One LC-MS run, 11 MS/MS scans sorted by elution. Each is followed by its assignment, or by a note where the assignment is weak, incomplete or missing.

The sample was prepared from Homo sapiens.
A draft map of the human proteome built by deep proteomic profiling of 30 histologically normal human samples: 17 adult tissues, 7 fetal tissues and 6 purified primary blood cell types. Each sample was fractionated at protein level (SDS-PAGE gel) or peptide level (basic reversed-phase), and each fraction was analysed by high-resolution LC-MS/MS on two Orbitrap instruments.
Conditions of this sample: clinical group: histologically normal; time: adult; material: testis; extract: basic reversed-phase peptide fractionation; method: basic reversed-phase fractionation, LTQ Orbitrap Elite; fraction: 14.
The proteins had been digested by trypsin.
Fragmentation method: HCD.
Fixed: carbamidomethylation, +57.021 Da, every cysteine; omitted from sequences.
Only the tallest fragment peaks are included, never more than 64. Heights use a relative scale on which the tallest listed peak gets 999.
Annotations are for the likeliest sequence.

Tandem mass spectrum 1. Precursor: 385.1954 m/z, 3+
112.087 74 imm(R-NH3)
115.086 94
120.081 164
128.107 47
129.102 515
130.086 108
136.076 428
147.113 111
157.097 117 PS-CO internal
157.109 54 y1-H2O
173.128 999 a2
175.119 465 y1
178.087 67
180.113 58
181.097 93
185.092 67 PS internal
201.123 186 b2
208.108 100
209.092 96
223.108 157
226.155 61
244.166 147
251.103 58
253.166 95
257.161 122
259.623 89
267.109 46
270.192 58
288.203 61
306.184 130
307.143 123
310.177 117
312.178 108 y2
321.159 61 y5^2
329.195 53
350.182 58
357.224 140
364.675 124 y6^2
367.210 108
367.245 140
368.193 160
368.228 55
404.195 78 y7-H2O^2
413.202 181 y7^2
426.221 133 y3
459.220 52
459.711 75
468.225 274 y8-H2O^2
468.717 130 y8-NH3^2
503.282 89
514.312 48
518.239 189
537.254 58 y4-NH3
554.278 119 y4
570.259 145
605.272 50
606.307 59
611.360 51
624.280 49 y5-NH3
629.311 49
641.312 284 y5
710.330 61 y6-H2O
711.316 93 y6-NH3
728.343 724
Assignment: SLQPSSQNHR
P(correct): 0.99
Mass error: +0.7 ppm

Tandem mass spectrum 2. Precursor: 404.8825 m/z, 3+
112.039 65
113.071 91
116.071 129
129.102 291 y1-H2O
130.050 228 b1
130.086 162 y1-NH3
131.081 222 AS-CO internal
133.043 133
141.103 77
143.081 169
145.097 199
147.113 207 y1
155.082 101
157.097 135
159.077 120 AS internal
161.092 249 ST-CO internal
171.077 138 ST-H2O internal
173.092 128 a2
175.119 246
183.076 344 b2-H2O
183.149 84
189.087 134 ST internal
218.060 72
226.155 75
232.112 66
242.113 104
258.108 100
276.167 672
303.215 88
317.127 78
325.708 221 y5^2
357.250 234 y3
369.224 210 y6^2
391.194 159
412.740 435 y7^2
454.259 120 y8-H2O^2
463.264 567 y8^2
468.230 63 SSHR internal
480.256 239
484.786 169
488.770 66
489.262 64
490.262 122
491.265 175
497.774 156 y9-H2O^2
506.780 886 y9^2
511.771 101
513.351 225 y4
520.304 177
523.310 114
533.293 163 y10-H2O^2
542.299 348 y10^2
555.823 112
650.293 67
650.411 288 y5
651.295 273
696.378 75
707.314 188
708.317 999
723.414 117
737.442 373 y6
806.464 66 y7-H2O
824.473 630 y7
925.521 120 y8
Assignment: (+42.01)-SASTSSHRPIK
P(correct): 0.99
Mass error: -0.1 ppm

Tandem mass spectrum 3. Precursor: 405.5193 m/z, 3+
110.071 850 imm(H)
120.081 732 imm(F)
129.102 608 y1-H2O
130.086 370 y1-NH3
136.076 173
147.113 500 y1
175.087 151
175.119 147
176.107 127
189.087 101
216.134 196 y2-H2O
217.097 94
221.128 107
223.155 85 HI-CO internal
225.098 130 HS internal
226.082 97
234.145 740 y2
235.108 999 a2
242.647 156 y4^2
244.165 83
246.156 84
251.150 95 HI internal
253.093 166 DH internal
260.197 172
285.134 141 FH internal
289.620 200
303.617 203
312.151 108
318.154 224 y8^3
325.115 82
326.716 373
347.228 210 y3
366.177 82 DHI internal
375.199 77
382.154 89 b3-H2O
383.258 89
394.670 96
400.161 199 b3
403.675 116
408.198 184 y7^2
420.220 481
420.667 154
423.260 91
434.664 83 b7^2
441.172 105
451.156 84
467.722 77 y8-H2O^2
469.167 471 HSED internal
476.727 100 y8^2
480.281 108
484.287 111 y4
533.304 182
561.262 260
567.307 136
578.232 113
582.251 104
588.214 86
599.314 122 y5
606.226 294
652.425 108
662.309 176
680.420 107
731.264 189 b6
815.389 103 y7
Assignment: DFHSEDHISK
P(correct): 0.99
Mass error: -0.2 ppm

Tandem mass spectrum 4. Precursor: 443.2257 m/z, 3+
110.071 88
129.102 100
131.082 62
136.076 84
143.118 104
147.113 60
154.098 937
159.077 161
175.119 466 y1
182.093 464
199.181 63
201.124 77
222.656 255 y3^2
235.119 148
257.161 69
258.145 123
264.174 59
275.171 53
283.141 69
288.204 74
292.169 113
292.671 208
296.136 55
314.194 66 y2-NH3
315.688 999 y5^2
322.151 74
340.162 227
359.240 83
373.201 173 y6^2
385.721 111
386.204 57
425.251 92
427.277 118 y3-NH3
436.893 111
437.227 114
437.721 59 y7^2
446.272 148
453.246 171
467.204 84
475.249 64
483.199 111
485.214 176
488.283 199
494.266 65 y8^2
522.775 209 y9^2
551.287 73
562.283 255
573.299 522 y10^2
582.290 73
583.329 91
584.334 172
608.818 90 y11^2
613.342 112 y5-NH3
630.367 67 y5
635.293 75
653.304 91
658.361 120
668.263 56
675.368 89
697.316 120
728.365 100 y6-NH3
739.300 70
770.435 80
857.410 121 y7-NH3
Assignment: (-17.03)-QATGIEDGELRR
P(correct): 0.99
Mass error: +1.9 ppm

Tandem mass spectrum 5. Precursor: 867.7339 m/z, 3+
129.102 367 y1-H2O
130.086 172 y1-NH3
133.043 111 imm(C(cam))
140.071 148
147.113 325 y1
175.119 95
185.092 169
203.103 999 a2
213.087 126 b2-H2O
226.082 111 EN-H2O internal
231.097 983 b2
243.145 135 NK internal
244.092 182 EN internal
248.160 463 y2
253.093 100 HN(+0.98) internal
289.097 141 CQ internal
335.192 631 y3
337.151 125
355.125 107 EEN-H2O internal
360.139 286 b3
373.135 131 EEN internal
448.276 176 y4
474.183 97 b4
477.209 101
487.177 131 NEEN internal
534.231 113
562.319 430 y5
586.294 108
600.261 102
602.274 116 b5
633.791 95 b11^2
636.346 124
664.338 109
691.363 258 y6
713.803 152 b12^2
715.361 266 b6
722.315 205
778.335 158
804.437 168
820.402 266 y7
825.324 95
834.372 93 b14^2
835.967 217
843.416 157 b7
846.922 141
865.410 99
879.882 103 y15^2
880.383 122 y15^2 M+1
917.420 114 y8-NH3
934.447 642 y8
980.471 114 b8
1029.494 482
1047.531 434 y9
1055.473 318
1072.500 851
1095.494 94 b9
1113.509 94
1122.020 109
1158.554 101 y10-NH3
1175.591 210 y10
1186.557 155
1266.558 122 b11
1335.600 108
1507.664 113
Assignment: TEENKIQHN(+0.98)GNCQLNEENLSTK
P(correct): 0.80
Also possible: TEENKIQHNGN(+0.98)CQLNEENLSTK (0.15)
Positional isomers that this scan does not fully resolve.

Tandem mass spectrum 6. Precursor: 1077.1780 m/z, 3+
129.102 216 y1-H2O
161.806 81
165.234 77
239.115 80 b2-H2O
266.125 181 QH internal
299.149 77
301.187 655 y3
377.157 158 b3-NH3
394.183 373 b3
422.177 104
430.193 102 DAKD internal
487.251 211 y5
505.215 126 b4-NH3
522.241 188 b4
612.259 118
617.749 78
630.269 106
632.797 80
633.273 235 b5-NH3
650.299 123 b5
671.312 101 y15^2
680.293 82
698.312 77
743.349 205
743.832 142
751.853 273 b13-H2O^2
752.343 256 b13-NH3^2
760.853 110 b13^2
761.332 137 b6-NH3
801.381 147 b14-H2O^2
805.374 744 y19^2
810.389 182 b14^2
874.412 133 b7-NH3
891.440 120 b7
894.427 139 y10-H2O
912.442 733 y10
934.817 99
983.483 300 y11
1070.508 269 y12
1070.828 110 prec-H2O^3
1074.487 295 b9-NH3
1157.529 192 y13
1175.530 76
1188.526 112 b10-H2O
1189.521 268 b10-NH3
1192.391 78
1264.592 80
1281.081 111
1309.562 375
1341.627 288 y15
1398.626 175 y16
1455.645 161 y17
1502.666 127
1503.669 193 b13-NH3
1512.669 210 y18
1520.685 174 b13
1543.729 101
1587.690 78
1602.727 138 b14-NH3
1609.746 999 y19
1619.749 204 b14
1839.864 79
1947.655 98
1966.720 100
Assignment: QQHQQQLAEDAKDVPGGGPSSSAPAGAEADGPK selected as M+1
P(correct): 0.90

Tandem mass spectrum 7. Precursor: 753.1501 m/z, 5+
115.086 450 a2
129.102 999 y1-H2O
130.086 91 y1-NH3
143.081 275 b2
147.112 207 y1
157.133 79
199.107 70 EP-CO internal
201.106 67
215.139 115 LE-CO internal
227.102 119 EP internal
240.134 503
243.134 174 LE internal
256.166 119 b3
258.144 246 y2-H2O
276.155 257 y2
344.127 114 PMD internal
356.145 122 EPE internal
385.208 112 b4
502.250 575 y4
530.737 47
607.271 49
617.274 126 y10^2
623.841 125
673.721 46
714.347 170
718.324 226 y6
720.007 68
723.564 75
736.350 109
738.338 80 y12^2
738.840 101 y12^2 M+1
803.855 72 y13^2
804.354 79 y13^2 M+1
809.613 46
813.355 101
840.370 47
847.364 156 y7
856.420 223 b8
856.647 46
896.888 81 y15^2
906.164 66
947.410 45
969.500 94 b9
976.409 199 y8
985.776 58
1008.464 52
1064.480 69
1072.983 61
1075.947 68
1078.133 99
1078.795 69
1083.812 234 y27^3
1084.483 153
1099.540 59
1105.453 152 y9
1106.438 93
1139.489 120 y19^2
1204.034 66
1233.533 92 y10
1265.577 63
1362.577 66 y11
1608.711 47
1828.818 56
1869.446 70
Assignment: AALEKPMDLEEEKKQNDGEMLEKEEESEPEEK
P(correct): 0.99
Mass error: -1.1 ppm

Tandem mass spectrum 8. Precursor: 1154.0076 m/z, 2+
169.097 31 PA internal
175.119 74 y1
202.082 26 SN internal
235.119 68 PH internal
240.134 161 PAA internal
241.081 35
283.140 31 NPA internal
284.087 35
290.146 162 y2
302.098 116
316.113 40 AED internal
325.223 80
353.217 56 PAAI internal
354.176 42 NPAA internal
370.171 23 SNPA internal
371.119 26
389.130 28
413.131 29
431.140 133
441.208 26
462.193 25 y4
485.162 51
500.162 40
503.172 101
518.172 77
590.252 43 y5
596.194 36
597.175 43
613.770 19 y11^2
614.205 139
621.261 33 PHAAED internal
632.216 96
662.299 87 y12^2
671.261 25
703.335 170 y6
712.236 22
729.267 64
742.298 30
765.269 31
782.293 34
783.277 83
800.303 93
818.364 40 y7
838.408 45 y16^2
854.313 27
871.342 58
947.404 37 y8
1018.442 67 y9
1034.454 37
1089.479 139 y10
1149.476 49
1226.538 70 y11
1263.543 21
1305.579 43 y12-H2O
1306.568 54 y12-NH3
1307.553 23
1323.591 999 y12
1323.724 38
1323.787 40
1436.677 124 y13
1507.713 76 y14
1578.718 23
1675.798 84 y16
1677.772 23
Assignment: (+43.01)-SQGDSNPAAIPHAAEDIQGDDR
P(correct): 0.90
Mass error: -6.6 ppm

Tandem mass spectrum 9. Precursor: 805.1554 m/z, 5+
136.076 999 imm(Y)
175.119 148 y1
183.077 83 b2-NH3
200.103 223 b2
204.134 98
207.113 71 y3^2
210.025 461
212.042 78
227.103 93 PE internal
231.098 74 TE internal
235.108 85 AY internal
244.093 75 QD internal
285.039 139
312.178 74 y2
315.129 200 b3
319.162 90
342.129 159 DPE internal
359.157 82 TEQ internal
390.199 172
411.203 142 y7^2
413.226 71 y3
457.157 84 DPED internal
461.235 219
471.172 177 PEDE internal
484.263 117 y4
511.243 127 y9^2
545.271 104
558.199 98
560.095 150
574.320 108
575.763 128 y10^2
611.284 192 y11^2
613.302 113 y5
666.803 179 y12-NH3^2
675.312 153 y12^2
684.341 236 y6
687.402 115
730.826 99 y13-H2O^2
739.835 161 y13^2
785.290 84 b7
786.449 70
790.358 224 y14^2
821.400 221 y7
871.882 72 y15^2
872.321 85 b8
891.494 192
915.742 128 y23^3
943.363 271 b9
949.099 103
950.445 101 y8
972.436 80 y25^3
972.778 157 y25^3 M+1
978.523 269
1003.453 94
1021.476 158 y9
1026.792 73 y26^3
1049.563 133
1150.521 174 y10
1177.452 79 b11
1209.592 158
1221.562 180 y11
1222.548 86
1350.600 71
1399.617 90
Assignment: AQDPEDESAYAVQYRPEAEEYTEQAEAEHAEATHR selected as M+1
P(correct): 0.90

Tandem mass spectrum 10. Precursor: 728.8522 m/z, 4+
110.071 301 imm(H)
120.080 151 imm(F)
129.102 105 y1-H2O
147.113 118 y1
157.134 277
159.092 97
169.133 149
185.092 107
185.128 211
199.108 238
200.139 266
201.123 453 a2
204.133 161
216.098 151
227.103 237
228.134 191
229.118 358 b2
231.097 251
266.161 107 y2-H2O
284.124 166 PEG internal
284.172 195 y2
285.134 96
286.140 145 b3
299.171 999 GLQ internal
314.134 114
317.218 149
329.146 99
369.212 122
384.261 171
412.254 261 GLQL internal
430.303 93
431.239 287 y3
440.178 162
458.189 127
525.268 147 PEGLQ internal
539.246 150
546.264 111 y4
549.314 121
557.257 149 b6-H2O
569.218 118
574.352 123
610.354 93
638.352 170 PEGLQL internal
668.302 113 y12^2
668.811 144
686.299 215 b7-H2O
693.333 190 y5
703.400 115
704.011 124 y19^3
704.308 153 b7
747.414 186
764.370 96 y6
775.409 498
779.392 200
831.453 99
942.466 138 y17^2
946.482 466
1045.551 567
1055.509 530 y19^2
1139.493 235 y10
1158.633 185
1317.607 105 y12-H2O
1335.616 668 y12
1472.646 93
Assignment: VEGSTTEVPEGLQLHPVGCGTAFDFHK
P(correct): 0.99
Mass error: -0.5 ppm

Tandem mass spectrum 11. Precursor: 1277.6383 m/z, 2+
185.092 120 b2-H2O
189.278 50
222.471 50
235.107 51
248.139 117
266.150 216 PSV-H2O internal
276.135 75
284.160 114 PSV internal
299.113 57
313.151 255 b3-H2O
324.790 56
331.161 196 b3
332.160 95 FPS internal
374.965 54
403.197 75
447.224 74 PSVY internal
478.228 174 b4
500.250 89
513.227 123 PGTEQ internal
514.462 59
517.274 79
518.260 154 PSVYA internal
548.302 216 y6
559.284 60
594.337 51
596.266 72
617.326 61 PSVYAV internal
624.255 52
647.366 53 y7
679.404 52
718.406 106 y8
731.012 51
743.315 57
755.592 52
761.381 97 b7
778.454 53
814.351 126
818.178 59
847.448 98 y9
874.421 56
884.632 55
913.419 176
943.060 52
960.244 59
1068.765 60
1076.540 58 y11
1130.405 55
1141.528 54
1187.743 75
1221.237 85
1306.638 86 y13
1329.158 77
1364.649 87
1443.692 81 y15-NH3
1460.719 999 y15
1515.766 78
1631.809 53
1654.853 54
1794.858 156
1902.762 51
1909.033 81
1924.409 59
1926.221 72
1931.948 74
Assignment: TTQFPSVYAVPGTEQTEAVGGLSSK
P(correct): 0.90
Mass error: +0.9 ppm